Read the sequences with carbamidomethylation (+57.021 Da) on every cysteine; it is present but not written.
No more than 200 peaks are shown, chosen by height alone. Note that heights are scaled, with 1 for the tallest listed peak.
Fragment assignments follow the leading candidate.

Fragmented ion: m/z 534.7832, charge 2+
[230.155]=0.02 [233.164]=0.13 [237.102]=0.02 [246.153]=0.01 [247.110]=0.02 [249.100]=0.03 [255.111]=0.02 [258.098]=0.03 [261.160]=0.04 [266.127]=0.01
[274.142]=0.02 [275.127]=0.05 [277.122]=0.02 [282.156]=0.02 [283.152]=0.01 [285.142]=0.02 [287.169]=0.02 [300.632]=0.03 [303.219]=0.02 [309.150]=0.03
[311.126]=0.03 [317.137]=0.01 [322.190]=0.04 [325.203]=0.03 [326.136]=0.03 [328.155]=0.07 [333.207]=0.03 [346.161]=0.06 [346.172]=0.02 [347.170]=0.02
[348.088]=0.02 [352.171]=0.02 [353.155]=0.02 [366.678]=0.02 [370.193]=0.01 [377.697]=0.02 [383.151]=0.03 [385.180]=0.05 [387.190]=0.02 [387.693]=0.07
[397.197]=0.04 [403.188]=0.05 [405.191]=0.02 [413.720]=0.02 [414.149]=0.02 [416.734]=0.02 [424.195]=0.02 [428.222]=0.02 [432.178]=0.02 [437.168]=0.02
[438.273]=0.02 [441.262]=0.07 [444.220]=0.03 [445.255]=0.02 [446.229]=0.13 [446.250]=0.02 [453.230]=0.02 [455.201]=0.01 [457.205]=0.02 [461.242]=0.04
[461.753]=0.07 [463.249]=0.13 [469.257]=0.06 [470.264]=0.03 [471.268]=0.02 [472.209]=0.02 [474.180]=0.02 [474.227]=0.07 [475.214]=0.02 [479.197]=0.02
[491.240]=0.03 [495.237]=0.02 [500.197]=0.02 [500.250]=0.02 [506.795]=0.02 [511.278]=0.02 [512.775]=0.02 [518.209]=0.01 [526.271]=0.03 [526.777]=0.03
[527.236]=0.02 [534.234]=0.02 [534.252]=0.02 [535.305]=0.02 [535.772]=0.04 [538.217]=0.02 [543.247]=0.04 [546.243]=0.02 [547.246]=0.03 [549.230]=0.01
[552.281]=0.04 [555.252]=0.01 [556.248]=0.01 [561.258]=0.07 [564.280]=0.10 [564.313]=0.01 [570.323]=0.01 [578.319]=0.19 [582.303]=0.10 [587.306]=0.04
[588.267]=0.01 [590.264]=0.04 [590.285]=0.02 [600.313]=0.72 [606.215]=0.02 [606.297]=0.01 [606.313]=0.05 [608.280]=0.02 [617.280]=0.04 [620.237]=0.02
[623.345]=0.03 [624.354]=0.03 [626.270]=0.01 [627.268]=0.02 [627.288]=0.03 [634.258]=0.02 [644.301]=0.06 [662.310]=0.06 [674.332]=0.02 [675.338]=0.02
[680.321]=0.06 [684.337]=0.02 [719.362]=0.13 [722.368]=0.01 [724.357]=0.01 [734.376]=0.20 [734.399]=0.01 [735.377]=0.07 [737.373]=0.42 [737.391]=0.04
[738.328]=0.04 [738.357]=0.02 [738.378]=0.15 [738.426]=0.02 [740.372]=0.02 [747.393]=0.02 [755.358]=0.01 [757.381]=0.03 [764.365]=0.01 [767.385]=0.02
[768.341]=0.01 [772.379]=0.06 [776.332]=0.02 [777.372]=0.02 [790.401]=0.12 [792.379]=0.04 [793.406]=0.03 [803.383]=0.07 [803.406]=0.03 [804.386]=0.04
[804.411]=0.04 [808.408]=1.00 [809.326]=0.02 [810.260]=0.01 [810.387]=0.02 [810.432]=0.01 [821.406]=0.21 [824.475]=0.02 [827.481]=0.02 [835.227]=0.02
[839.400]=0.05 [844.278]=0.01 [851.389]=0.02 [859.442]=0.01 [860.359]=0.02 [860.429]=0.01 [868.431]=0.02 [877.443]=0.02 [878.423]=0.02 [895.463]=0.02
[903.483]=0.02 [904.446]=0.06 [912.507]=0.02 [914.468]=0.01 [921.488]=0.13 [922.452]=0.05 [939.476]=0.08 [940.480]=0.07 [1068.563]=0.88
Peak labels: 463.249 (y4), 600.313 (y5), 737.373 (y6), 808.408 (y7), 921.488 (y8), 461.242 (y8++), 261.160 (b2), 469.257 (b4), 606.313 (b5), 734.376 (b6), 821.406 (b7), 922.452 (b8), 446.229 (y4-NH3), 582.303 (y5-H2O), 719.362 (y6-H2O), 790.401 (y7-H2O), 903.483 (y8-H2O), 803.406 (b7-H2O), 904.446 (b8-H2O), 233.164 (a2), 441.262 (a4), 578.319 (a5), 793.406 (a7), 526.271 (precursor-NH3++), 1068.563 (precursor), 266.127 (int. HQ), 275.127 (int. HH), 322.190 (int. LAH), 346.161 (int. AHH), 353.155 (int. HQS), 470.264 (b4 isotope), 471.268 (b4 2nd isotope), 526.777 (precursor-NH3++ isotope), 735.377 (b6 isotope)
Proposed peptide: FLAHHQSTK
Certainty: high, 99%
Molecular formula: C48H73N15O13
Theoretical neutral mass: 1067.5512 Da
Precursor mass error: +0.6 ppm
Explained intensity: 57%
Bond coverage: 8 of 8
Stretches of unproven order: none

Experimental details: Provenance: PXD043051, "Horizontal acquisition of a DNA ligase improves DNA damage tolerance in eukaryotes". In terms of species, the sample is from Adineta vaga. Experimental condition: material: whole animal soluble protein extract. For digestion, trypsin was used. Measured on timsTOF Pro.